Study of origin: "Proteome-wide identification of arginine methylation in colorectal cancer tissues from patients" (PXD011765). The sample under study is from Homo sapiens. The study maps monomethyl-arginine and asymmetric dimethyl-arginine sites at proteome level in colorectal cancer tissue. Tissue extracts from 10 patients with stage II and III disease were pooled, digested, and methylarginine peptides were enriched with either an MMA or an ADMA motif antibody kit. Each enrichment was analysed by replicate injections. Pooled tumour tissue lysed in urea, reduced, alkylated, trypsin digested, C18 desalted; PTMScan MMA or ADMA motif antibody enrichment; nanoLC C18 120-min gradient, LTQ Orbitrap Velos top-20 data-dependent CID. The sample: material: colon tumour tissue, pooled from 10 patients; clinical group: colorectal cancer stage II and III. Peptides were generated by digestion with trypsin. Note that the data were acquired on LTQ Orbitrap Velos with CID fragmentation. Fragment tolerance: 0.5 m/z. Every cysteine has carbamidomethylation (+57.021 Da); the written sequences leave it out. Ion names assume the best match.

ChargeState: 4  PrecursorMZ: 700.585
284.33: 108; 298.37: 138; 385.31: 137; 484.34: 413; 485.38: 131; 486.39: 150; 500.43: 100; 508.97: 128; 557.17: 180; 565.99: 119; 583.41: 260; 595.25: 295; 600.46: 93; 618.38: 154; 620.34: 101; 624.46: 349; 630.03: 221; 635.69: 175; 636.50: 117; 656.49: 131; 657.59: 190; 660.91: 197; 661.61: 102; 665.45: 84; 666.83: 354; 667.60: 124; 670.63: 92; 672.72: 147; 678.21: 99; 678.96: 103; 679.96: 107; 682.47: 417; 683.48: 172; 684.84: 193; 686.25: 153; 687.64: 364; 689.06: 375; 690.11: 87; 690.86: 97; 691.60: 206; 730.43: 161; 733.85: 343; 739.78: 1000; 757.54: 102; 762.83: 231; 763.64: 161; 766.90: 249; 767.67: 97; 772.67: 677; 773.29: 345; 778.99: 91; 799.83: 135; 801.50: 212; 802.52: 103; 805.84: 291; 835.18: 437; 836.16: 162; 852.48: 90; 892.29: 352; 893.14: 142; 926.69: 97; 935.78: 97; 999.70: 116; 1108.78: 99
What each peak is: no ion series assigned
ID: no peptide assigned